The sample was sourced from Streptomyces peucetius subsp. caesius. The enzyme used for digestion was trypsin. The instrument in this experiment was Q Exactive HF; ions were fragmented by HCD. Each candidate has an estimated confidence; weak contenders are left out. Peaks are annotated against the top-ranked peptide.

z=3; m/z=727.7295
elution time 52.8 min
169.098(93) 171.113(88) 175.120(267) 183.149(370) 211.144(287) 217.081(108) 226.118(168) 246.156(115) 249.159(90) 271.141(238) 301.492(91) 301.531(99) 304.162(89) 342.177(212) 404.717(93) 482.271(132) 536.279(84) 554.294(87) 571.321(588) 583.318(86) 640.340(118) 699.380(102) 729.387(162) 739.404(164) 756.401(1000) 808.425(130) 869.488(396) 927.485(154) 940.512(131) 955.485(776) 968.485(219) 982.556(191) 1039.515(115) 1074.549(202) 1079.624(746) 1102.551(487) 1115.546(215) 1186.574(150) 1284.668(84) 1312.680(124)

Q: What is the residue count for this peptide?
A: Residue count: 20.

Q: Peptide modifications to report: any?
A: No modifications to list.

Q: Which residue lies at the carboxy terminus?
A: R, arginine.

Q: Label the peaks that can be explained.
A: 169.098 -> int(PA), 171.113 -> int(LG), 175.120 -> y1, 183.149 -> int(PL-CO), 211.144 -> int(PL), 217.081 -> int(SE), 226.118 -> int(QP), 304.162 -> y2, 404.717 -> b8-H2O²⁺, 482.271 -> b4, 554.294 -> y5-NH3, 571.321 -> y5, 583.318 -> b5, 640.340 -> b6, 699.380 -> y6, 739.404 -> b7, 756.401 -> y7, 808.425 -> b8-H2O, 869.488 -> y8, 927.485 -> a9, 955.485 -> b9, 982.556 -> y9, 1079.624 -> y10, 1102.551 -> b10, 1312.680 -> b12

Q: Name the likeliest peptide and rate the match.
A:
* REPVTGVSEFPLLGQPAVER: 99%

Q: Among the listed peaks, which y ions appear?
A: y1, y2, y5, y6, y7, y8, y9 and y10.